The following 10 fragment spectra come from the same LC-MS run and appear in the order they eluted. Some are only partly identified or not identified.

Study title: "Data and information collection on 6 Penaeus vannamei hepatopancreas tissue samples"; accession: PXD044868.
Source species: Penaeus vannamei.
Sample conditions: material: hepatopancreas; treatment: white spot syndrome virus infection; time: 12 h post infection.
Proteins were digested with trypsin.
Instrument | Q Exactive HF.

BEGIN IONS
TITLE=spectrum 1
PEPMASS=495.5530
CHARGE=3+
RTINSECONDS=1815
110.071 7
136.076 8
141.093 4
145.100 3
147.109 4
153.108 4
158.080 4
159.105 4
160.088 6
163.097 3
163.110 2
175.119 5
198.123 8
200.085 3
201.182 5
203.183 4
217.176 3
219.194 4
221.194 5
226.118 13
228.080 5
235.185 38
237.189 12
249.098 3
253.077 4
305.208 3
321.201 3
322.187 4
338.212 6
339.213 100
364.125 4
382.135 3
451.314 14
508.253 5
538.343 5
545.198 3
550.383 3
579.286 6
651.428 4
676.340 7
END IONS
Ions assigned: 175.12 -> y1, 322.19 -> y2, 226.12 -> y3^2, 508.25 -> y4, 579.29 -> y5, 676.34 -> y6, 382.14 -> b3, 545.20 -> b4, 249.10 -> b2-H2O, 364.13 -> b3-H2O, 110.07 -> imm(H), 136.08 -> imm(Y)
Possible sequences:
#1 EHDYYTPAGEFR (prob. 99%)

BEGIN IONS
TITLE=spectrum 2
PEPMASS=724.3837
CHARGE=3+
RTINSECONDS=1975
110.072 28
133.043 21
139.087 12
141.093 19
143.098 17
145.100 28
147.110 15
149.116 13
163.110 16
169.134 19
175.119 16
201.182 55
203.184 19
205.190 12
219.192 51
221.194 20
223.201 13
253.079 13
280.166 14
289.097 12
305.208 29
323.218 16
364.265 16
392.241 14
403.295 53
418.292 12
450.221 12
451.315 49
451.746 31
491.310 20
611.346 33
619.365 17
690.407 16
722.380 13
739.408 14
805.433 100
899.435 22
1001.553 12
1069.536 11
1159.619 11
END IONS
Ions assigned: 451.32 -> y1, 611.35 -> y2, 739.41 -> y3, 899.44 -> y4, 450.22 -> y4^2, 1069.54 -> y6, 392.24 -> b1, 491.31 -> b2, 619.37 -> b3, 690.41 -> b4, 805.43 -> b5, 1001.55 -> b7, 1159.62 -> b9, 722.38 -> y3-NH3, 133.04 -> imm(C(cam))
Possible sequences:
#1 [iTRAQ8plex]-SVQADPVTGLC[Carbamidomethyl]QC[Carbamidomethyl]K[iTRAQ8plex] (prob. 99%)

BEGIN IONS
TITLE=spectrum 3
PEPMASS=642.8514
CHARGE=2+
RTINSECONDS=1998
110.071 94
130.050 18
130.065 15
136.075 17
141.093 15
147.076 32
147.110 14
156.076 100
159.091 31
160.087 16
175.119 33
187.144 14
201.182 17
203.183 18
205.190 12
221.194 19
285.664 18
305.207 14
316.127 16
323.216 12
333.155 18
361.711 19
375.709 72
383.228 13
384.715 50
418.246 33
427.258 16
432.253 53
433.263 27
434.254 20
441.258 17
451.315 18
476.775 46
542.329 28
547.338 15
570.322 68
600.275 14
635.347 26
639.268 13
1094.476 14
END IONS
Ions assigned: 147.08 -> y1, 333.16 -> y2, 433.26 -> b2, 570.32 -> b3, 384.72 -> b5^2, 441.26 -> b6^2, 476.78 -> b7^2, 130.05 -> y1-NH3, 316.13 -> y2-NH3, 375.71 -> b5-H2O^2, 432.25 -> b6-H2O^2, 542.33 -> a3, 383.23 -> internal-PTIA, 110.07 -> imm(H), 159.09 -> imm(W), 305.21 -> tag ion
Possible sequences:
#1 [iTRAQ8plex]-AGHPTIAWQ (prob. 99%)

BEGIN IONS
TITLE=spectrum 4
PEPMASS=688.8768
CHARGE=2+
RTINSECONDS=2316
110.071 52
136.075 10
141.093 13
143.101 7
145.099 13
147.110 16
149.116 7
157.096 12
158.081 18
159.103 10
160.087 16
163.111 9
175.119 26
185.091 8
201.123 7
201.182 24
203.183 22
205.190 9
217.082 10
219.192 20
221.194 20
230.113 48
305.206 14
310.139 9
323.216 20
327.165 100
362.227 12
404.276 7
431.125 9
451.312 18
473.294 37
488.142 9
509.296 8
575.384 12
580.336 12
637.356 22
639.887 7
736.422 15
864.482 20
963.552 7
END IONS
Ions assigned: 230.11 -> y2, 327.17 -> y3, 362.23 -> b1, 509.30 -> b2, 580.34 -> b3, 637.36 -> b4, 736.42 -> b5, 864.48 -> b6, 963.55 -> b7, 310.14 -> y3-NH3
Possible sequences:
#1 [iTRAQ8plex]-GFAGVQVSPPN (prob. 99%)

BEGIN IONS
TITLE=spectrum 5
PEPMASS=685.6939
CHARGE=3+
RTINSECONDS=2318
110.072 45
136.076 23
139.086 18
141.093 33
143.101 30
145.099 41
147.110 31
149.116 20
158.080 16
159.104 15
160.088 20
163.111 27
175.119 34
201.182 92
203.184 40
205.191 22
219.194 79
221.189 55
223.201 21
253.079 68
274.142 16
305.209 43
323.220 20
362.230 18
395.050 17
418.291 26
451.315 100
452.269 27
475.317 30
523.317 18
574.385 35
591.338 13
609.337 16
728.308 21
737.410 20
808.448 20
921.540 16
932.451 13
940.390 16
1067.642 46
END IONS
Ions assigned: 175.12 -> y1, 609.34 -> y5, 932.45 -> y8, 362.23 -> b1, 475.32 -> b2, 574.39 -> b3, 110.07 -> imm(H), 136.08 -> imm(Y)
Possible sequences:
#1 [iTRAQ8plex]-GLVFGSQEGEHALYSR isolated at M+1 (prob. 70%)

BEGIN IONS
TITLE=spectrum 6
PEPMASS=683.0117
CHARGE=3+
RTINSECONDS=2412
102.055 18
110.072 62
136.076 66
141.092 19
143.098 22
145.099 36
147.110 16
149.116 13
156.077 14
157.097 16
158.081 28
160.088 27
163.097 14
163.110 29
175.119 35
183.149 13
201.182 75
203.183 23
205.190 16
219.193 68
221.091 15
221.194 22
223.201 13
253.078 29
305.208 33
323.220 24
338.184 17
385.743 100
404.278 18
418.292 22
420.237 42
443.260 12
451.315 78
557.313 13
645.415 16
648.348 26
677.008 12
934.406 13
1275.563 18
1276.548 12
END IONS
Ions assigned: 451.32 -> y1, 385.74 -> y3^2, 443.26 -> y4^2, 557.31 -> y6^2, 420.24 -> b1, 648.35 -> b3, 934.41 -> b5, 677.01 -> p-H2O^3, 102.06 -> imm(E), 136.08 -> imm(Y)
Possible sequences:
#1 [iTRAQ8plex]-DIDFDVEDYRK[iTRAQ8plex], carrying an aluminium ion in place of three protons (+23.958 Da) at an undetermined site (prob. 90%)

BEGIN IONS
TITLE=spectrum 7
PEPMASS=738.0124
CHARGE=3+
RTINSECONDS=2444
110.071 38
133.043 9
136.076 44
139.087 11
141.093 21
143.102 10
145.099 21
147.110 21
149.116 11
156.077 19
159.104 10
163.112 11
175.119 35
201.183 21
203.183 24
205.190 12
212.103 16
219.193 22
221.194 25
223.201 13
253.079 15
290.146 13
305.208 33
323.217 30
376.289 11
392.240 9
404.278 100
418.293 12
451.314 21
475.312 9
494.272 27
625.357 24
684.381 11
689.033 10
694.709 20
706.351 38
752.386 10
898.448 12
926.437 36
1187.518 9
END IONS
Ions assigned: 175.12 -> y1, 494.27 -> y4, 706.35 -> y6, 926.44 -> y8, 392.24 -> b1, 898.45 -> b7, 1187.52 -> b9, 752.39 -> b5-H2O, 133.04 -> imm(C(cam)), 136.08 -> imm(Y)
Possible sequences:
#1 [iTRAQ8plex]-SFGSSAGC[Carbamidomethyl]EVGYPDAFTR (prob. 90%)

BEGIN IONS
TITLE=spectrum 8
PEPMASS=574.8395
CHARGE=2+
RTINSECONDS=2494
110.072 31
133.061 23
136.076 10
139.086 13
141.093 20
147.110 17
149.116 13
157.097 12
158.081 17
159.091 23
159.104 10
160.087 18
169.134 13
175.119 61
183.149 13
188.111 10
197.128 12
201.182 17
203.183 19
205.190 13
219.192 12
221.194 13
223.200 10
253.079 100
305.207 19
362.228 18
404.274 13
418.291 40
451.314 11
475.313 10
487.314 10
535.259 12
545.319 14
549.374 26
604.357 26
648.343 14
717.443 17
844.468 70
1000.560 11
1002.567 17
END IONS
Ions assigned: 175.12 -> y1, 545.32 -> y4, 362.23 -> b1, 475.31 -> b2, 604.36 -> b3, 717.44 -> b4, 159.09 -> imm(W)
Possible sequences:
#1 [iTRAQ8plex]-GIEIWAR (prob. 95%)

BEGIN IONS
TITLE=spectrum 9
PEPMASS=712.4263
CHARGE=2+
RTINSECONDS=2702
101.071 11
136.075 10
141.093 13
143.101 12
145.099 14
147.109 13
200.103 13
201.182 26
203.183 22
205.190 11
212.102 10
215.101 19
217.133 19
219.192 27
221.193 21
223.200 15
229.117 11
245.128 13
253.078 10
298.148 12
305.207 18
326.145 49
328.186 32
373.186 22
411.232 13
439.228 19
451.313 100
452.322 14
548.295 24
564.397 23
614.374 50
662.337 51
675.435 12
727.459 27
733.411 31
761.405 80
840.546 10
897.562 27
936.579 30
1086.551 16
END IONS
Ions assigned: 451.31 -> y1, 614.37 -> y2, 727.46 -> y3, 840.55 -> y4, 897.56 -> y5, 215.10 -> b2, 328.19 -> b3, 101.07 -> imm(Q), 136.08 -> imm(Y), 305.21 -> tag ion
Possible sequences:
#1 VDLAQGLLYK[iTRAQ8plex] (prob. 99%)

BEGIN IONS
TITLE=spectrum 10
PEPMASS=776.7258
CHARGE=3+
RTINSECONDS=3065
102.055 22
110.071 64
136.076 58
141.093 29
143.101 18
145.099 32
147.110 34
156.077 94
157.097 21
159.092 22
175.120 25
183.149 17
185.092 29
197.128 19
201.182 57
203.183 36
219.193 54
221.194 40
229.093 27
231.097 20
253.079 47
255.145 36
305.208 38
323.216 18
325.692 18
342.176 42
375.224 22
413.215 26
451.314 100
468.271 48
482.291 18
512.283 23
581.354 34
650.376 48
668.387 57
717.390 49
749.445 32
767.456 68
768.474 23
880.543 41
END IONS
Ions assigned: 156.08 -> y1, 255.15 -> y2, 512.28 -> y5, 468.27 -> b1, 581.35 -> b2, 668.39 -> b3, 767.46 -> b4, 880.54 -> b5, 650.38 -> b3-H2O, 749.45 -> b4-H2O, 102.06 -> imm(E), 110.07 -> imm(H), 136.08 -> imm(Y)
Possible sequences:
#1 [iTRAQ8plex]-YLSVLTETTTC[Carbamidomethyl]NEGTVVH (prob. 90%)